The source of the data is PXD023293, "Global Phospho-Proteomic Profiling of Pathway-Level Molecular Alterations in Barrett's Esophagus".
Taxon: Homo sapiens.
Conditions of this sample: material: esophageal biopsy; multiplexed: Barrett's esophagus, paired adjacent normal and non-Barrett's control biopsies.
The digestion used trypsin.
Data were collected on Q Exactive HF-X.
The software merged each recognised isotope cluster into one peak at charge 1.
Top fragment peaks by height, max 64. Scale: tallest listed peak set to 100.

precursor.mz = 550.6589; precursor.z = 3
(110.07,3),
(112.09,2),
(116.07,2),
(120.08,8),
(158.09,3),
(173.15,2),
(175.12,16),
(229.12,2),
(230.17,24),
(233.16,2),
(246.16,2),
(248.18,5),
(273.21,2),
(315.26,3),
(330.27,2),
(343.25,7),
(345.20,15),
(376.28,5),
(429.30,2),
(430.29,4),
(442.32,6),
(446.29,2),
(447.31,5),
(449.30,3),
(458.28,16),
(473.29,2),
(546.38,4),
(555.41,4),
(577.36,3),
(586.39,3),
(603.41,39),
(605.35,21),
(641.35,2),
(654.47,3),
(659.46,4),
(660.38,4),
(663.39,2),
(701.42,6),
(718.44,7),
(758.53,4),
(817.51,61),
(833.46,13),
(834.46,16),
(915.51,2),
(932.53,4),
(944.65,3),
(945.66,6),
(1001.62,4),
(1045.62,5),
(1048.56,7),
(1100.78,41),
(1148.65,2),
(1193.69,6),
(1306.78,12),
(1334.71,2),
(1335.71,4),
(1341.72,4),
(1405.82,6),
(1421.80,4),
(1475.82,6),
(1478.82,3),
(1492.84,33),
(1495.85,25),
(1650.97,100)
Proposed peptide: [+229.1629]-DLFLDVDK[+229.1629]AR [0.99]
Chemical formula: C69[13C]8H126N16[15N]2O21
Precursor mass error: -0.3 ppm
Share of listed intensity explained: 41%
Neutral mass: 1648.955 Da
Order not shown by the fragments: none
Marked peaks: 112.09: imm. R-17 | 120.08: imm. F | 158.09: y1-17 | 175.12: y1 | 230.17: whole tag | 246.16: y2 | 345.20: b1 | 430.29: a2 | 458.28: b2 | 577.36: a3 | 586.39: y3-17 | 603.41: y3 | 605.35: b3 | 701.42: y4-17 | 718.44: b4 | 817.51: y5 | 833.46: b5 | 915.51: y6-17 | 932.53: b6 | 1045.62: y7